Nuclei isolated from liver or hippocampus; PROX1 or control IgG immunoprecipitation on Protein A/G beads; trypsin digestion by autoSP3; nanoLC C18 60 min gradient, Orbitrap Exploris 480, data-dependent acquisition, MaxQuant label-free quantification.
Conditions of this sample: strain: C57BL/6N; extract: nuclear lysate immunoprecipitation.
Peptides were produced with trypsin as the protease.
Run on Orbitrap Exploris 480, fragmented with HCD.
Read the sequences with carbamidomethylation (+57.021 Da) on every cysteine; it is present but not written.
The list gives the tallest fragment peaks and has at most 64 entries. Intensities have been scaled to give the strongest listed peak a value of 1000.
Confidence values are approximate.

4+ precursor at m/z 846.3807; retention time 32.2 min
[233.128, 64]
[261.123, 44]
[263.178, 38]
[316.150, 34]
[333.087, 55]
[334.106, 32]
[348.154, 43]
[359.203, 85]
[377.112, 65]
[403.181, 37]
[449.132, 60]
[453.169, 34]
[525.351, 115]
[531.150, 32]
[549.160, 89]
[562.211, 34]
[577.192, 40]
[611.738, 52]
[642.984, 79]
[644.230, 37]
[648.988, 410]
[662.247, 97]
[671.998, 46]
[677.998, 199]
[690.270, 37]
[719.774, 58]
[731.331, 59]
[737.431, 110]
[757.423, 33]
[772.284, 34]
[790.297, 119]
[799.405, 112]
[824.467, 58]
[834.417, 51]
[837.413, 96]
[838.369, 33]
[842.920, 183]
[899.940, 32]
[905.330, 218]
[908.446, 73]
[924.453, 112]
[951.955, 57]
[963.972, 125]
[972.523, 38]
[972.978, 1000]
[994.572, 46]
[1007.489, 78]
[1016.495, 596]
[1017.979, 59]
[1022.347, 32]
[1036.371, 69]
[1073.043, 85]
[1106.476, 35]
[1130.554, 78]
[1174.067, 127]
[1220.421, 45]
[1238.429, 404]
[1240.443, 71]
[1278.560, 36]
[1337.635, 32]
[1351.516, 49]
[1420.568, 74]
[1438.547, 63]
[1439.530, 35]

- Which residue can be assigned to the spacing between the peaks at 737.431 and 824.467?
  Taking the difference yields 87.036, in agreement with serine (S), residue mass 87.032.

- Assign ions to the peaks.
  525.351: y4, 263.178: y4(2+), 737.431: y6 +PN(+0.98), 824.467: y7 +S, 994.572: y9 +GL, 799.405: y15(2+), 842.920: y16(2+) +S, 924.453: y17(2+) +Y, 972.978: y18(2+) +P, 648.988: y18(3+), 1016.495: y19(2+) +S, 677.998: y19(3+), 1073.043: y20(2+) +I, 1130.554: y21(2+) +D, 1174.067: y22(2+) +S, 377.112: b3 +SEC, 549.160: b5 +GD, 662.247: b6 +L, 790.297: b7 +Q, 905.330: b8 +D, 1036.371: b9 +M, 1238.429: b11 +SD, 1351.516: b12 +I, 1438.547: b13 +S, 963.972: y18-H2O(2+), 1007.489: y19-H2O(2+), 531.150: b5-H2O, 644.230: b6-H2O, 1220.421: b11-H2O, 233.128: internal PY-CO, 261.123: internal PY, 316.150: internal SDI, 333.087: internal CGD, 334.106: internal DMS, 348.154: internal SPY, 403.181: internal SDIS, 449.132: internal DMSD

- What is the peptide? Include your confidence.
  {"SECGDLQDMSDISPYSGSAMQEGLSPN(+0.98)HLKK": "95%"}

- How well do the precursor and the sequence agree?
  Taking 846.3773 as the calculated m/z, the error equals +4.1 ppm.

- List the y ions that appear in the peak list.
  y4, y6, y7, y9, y15, y16, y17, y18, y19, y20, y21 and y22.

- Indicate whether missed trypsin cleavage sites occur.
  1, on the C-terminal side of K30.

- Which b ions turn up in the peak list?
  b3, b5, b6, b7, b8, b9, b11, b12 and b13.